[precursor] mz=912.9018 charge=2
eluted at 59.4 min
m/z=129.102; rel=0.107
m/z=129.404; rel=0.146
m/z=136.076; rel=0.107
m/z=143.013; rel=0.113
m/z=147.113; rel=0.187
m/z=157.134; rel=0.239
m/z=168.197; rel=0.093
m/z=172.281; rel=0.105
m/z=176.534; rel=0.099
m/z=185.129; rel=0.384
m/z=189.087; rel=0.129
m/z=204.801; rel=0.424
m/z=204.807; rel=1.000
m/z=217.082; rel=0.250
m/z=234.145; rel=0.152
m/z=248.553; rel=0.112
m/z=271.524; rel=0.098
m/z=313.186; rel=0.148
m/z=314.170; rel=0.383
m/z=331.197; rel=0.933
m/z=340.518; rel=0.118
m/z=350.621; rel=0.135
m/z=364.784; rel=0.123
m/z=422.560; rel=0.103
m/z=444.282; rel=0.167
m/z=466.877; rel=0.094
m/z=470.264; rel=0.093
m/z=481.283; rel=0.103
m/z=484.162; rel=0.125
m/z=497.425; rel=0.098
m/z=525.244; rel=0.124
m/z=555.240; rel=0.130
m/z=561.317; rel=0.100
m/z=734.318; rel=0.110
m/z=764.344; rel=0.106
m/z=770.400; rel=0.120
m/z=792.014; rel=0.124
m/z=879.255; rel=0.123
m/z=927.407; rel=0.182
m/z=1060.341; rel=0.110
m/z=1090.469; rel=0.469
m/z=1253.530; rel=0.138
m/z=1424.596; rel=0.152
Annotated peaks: y1-H2O+ = 129.102 | imm Y = 136.076 | y1+ = 147.113 | a2+ = 157.134 | b2+ = 185.129 | int(DT-CO) = 189.087 | int(DT) = 217.082 | y2+ = 234.145 | y3-H2O+ = 313.186 | y3-NH3+ = 314.170 | y3+ = 331.197 | y4+ = 444.282 | b6-NH3+ = 555.240 | y6+ = 764.344 | y7+ = 927.407 | y8+ = 1090.469 | y9+ = 1253.530 | y11+ = 1424.596
Call: IADTGNYYYC[Carbamidomethyl]C[Carbamidomethyl]LPSK (very strong)
Mods: carbamidomethylation on C10 and carbamidomethylation on C11
Calculated mass: 1823.7859 Da
Intensity explained: 52%
Backbone bonds with an ion: 10 of 14
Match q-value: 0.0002
Observed mass: 1823.789 Da

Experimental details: Peptides were generated by digestion with trypsin. The peptides were measured on Q Exactive.